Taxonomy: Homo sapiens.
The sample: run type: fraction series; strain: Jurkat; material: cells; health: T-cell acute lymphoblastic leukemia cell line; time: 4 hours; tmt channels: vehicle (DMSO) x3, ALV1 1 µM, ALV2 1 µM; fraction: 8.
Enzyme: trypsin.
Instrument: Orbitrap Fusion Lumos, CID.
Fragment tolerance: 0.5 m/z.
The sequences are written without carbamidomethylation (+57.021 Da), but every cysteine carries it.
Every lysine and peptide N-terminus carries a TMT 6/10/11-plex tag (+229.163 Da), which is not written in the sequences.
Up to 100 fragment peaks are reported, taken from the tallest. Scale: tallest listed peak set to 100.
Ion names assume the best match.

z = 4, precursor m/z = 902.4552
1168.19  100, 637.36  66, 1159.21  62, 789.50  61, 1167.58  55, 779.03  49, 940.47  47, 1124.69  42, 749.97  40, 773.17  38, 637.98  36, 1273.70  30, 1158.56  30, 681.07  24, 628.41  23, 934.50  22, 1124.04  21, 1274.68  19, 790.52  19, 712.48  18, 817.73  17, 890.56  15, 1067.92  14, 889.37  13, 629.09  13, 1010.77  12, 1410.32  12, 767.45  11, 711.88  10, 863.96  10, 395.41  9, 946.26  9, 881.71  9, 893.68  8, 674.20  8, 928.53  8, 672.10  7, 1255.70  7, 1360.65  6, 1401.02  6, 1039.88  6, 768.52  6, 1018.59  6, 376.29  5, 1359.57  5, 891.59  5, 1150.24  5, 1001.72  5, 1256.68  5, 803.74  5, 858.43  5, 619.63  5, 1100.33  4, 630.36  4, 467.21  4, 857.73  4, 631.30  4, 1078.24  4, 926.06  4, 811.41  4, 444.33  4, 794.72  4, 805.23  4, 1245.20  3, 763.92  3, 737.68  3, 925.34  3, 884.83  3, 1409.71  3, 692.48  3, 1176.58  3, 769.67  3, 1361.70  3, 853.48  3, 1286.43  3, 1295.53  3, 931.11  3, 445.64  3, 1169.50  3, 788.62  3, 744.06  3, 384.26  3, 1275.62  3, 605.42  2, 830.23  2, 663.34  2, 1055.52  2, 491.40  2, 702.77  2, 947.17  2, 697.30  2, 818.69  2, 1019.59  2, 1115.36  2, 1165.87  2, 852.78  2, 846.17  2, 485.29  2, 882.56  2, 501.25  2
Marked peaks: [(376.29, "y1 +K"), (491.40, "y2 +D"), (605.42, "y3 +N"), (692.48, "y4 +S"), (789.50, "y5 +P"), (395.41, "y5++"), (890.56, "y6 +T"), (1018.59, "y7 +Q"), (1176.58, "y9 +GT"), (1273.70, "y10 +P"), (637.36, "y10++"), (1360.65, "y11 +S"), (681.07, "y11++"), (444.33, "b2 +VD"), (817.73, "b13++"), (881.71, "b14++ +Q"), (946.26, "b15++ +E"), (1010.77, "b16++ +E"), (674.20, "b16+++"), (1067.92, "b17++ +N"), (712.48, "b17+++"), (1124.04, "b18++ +L"), (749.97, "b18+++"), (1167.58, "b19++ +S"), (779.03, "b19+++"), (863.96, "b22+++ +PGT"), (940.47, "b24+++ +QT"), (1255.70, "y10-H2O"), (767.45, "a5"), (790.52, "y5 isotope"), (891.59, "y6 isotope"), (1019.59, "y7 isotope"), (1361.70, "y11 isotope")]
ID: VDLHTSGEHSELVQEENLSPGTQTPSNDK [almost certain]
Mods: only the fixed ones; Elemental formula: C146[13C]8H246N40[15N]2O57; Theoretical neutral mass: 3605.7851 Da; Precursor mass error: +1.8 ppm; Matched intensity: 49%; Cleavages seen: 16 of 28; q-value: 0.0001; Species: Homo sapiens; Measured neutral mass: 3605.792 Da